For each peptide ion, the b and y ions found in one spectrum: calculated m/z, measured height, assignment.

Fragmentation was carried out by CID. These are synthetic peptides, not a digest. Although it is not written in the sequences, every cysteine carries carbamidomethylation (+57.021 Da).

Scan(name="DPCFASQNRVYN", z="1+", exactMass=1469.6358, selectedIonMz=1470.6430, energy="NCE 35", mz_values=[520.186, 551.294, 591.223, 665.337, 678.255, 793.395, 806.314, 880.427, 920.357, 951.464, 1076.458, 1098.533, 1175.526, 1258.563, 1338.590, 1355.616], intensity_values=[1, 1, 1, 1, 1, 1, 1, 1, 1, 1, 1, 1, 1, 3, 65, 100], label=["b4", "y4", "b5", "y5", "b6", "y6", "b7", "y7", "b8", "y8", "b9", "y9", "b10", "y10", "b11", "y11"])

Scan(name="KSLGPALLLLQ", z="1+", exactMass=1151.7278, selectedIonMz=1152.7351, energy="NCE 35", mz_values=[329.218, 373.245, 386.240, 483.293, 486.329, 554.330, 599.413, 667.414, 670.450, 767.503, 780.498, 824.524, 893.582, 937.608, 1006.666, 1024.640], intensity_values=[1, 1, 1, 1, 1, 3, 1, 9, 1, 4, 23, 5, 41, 3, 100, 8], label=["b3", "y3", "b4", "b5", "y4", "b6", "y5", "b7", "y6", "y7", "b8", "y8", "b9", "y9", "b10", "y10"])

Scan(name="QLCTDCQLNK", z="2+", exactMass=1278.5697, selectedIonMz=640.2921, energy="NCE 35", mz_values=[242.150, 261.156, 374.240, 389.182, 402.181, 502.298, 503.228, 519.721, 576.263, 618.255, 662.329, 777.356, 778.286, 878.404, 906.344, 1019.428, 1038.434, 1133.471, 1151.518], intensity_values=[19, 59, 36, 3, 21, 41, 14, 81, 21, 70, 85, 72, 25, 100, 10, 21, 95, 12, 4], label=["b2", "y2", "y3", "y6^2", "b3", "y4", "b4", "y8^2", "y9^2", "b5", "y5", "y6", "b6", "y7", "b7", "b8", "y8", "b9", "y9"])

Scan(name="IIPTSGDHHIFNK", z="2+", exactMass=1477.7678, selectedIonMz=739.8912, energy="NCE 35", mz_values=[227.175, 261.156, 324.228, 398.217, 408.224, 411.211, 425.276, 479.741, 484.241, 512.308, 521.308, 527.757, 536.283, 569.329, 578.281, 609.817, 626.807, 658.367, 666.838, 683.349, 684.356, 795.426, 821.415, 910.453, 958.474, 967.474, 1054.506, 1071.558, 1155.554, 1218.627, 1252.607, 1332.670], intensity_values=[1, 1, 1, 1, 2, 1, 1, 1, 1, 1, 1, 1, 1, 1, 1, 1, 100, 2, 3, 2, 1, 4, 1, 1, 1, 2, 2, 3, 1, 1, 9, 1], label=["b2", "y2", "b3", "y6^2", "y3", "b8^2", "b4", "b9^2", "y8^2", "b5", "y4", "y9^2", "b10^2", "b6", "y10^2", "b11^2", "y11^2", "y5", "b12^2", "y12^2", "b7", "y6", "b8", "y7", "b9", "y8", "y9", "b10", "y10", "b11", "y11", "b12"])